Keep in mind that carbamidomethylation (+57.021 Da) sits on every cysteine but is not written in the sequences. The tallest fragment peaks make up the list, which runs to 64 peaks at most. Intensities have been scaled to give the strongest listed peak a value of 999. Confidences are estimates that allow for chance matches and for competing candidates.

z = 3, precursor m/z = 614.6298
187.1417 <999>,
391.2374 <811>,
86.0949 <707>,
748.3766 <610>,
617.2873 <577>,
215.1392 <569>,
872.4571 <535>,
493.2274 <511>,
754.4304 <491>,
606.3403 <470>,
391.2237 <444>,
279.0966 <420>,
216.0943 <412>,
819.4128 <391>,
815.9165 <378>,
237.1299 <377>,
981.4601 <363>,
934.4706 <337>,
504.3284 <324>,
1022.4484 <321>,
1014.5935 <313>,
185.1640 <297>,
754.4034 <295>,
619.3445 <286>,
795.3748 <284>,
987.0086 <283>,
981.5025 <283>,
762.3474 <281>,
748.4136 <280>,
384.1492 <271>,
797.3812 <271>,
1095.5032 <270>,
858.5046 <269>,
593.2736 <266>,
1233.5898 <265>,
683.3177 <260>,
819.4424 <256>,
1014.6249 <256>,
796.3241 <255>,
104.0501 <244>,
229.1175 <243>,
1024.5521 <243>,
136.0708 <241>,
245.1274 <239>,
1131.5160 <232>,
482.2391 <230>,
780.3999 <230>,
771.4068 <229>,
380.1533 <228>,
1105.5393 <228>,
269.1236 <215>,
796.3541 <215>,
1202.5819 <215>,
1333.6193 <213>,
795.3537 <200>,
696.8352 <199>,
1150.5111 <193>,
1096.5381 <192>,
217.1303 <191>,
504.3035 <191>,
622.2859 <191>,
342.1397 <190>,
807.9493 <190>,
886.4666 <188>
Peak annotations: 391.2374 y3 +PFK, 619.3445 y5 +DL, 748.3766 y6 +E, 819.4128 y7 +A, 1202.5819 y11, 215.1392 b2 +TL, 493.2274 b4 +YD, 593.2736 y11-NH3^2+, 622.2859 b5-H2O, 187.1417 a2, 269.1236 int(PGN), 384.1492 int(PGND), 86.0949 immonium L/I
Hits:
1. TLYDFPGNDAEDLPFK (90%)
Modified residues: none
Molecular formula: C85H120N18O28
Theoretical neutral mass: 1840.8519 Da
Mass error: +8.5 ppm
Share of listed intensity explained: 29%
Bond coverage: 7 of 15
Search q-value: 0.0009
Taxon: Homo sapiens
Residues whose order the peaks leave open: T1-L2, Y3-D4, P6-D9, D12-L13, P14-K16

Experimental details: Source organism: Homo sapiens. Recorded for this sample: material: induced pluripotent stem cells; strain: 32R1-P32. The proteins had been digested by trypsin. Acquired on TripleTOF 5600.